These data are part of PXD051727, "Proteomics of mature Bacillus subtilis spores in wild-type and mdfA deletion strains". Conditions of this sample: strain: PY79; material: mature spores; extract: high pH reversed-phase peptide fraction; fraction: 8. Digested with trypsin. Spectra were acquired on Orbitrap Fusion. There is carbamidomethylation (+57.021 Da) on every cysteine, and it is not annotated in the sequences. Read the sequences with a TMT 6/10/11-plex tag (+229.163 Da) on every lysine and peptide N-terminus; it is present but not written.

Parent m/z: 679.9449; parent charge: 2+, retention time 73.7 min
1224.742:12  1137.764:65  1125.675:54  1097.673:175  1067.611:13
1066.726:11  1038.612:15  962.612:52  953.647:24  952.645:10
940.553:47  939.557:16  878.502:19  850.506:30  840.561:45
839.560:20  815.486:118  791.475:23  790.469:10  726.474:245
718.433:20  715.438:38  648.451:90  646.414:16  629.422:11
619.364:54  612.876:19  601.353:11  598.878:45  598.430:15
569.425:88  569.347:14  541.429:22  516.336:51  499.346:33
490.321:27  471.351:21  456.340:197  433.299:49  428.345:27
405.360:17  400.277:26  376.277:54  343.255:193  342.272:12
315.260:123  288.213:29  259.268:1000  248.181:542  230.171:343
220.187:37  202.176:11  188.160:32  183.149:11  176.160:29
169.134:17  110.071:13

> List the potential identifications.
IIIPLM[Oxidation]GK, probability 98%

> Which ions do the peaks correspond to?
y1 376.28; y2 433.30; y5 790.47; b1 343.26; b2 456.34; b3 569.43; y3-CH4SO 516.34; y4-CH4SO 629.42; y5-CH4SO 726.47; y6-CH4SO 839.56; y7-CH4SO 952.65; a1 315.26; a2 428.35; a3 541.43; intact tag 230.17